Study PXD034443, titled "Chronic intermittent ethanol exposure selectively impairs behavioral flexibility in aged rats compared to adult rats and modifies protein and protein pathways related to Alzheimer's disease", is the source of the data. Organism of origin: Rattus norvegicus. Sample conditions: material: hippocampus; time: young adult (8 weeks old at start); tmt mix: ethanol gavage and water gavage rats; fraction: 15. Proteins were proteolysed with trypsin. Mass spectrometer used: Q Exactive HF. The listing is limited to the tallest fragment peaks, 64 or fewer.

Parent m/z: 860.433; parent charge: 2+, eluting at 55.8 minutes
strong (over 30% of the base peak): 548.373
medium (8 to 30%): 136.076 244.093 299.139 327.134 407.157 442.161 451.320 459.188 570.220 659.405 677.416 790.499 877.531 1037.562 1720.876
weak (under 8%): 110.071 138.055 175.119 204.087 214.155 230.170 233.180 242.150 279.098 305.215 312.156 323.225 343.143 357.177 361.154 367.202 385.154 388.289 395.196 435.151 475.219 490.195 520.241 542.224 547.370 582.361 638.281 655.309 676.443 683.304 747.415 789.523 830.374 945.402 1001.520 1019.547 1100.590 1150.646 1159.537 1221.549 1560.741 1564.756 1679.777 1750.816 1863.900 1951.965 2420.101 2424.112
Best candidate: YYDQIC[Carbamidomethyl]SIEPK[TMTpro]
Probability correct: 99%
Competing matches: none close
Modified residues: carbamidomethylation on C6 and a TMTpro tag on K11 | Molecular formula: C71[13C]7H119N15[15N]2O24S | Explained intensity: 77% | Cleavages seen: 9 of 10 | Protein: Programmed cell death 6-interacting protein (Pdcd6ip, Q9QZA2) | Protein positions: 71-81 | Organism: Rattus norvegicus | Observed mass: 1718.851 Da | Stretches of unproven order: none
Marked peaks:
136.076  immonium Y
214.155  internal QI-CO
242.150  internal QI
244.093  internal DQ
279.098  internal YD
299.139  a(2)
305.215  cleaved tag
327.134  b(2)
343.143  internal IC[Carbamidomethyl]S-H2O
357.177  internal DQI
361.154  internal IC[Carbamidomethyl]S
407.157  internal YDQ
442.161  b(3)
451.320  y(1)
490.195  internal C[Carbamidomethyl]SIE
520.241  internal YDQI
542.224  a(4)
548.373  y(2)
570.220  b(4)
655.309  a(5)
659.405  y(3)-H2O
677.416  y(3)
683.304  b(5)
790.499  y(4)
877.531  y(5)
1019.547  y(6)-H2O
1037.562  y(6)
1150.646  y(7)